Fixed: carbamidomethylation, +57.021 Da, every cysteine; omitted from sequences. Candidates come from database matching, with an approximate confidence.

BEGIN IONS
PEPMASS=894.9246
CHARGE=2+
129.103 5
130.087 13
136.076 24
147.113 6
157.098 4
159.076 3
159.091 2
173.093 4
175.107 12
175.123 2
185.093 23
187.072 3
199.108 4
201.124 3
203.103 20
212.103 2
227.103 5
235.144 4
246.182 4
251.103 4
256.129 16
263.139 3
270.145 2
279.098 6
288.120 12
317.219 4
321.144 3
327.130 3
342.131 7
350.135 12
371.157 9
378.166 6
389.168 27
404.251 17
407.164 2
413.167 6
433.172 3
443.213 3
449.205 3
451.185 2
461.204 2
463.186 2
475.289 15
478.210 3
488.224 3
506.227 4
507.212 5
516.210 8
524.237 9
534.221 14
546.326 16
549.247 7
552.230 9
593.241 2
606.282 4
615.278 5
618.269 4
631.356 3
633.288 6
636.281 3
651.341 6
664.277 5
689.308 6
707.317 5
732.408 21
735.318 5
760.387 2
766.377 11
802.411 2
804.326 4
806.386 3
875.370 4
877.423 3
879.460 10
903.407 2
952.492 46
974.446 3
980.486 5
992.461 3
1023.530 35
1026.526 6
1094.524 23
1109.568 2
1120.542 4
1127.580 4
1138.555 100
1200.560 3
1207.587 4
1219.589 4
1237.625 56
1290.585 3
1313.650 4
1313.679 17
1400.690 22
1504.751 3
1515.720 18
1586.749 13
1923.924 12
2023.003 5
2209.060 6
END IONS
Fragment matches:
147.11	y1
246.18	y2
317.22	y3
404.25	y4
475.29	y5
546.33	y6
732.41	y7
952.49	y9
1023.53	y10
1138.56	y11
1237.63	y12
1400.69	y13
1515.72	y14
1586.75	y15
203.10	b2
389.17	b4
552.23	b5
129.10	y1-H2O
130.09	y1-NH3
1120.54	y11-H2O
185.09	b2-H2O
256.13	b3-H2O
371.16	b4-H2O
534.22	b5-H2O
633.29	b6-H2O
175.11	a2
524.24	a5
159.08	internal AS
173.09	internal TA
187.07	internal AD
235.14	internal YV-CO
251.10	internal DY-CO
263.14	internal YV
279.10	internal DY
288.12	internal TAD
350.14	internal ADY
378.17	internal DYV
407.16	internal DAGY
449.21	internal ADYV
451.19	internal TADY
478.21	internal AGYW
136.08	Y immonium
159.09	W immonium
Proposed sequence: TTADYVDAGYWAASAVK
Probability: 99%
Next best: none in contention
Molecular formula: C81H117N19O27
Monoisotopic mass: 1787.8366 Da
Error: -1.1 ppm
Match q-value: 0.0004
Observed mass: 1787.835 Da
Order not shown by the fragments: G9-Y10

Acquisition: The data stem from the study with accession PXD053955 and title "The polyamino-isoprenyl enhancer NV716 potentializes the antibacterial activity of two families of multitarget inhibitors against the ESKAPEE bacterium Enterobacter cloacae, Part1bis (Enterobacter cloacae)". The analysed material came from Enterobacter cloacae. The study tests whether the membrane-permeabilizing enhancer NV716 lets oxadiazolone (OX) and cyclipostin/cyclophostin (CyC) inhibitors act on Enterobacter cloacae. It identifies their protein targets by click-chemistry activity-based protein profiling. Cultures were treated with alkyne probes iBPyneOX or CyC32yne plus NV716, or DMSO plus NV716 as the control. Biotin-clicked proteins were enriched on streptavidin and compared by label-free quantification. Conditions of this sample: strain: ATCC 23355; material: cell lysate; extract: streptavidin enrichment of click-labelled proteins. The proteins underwent trypsin digestion. Recorded on Q Exactive Plus. The software merged each recognised isotope cluster into one peak at charge 1.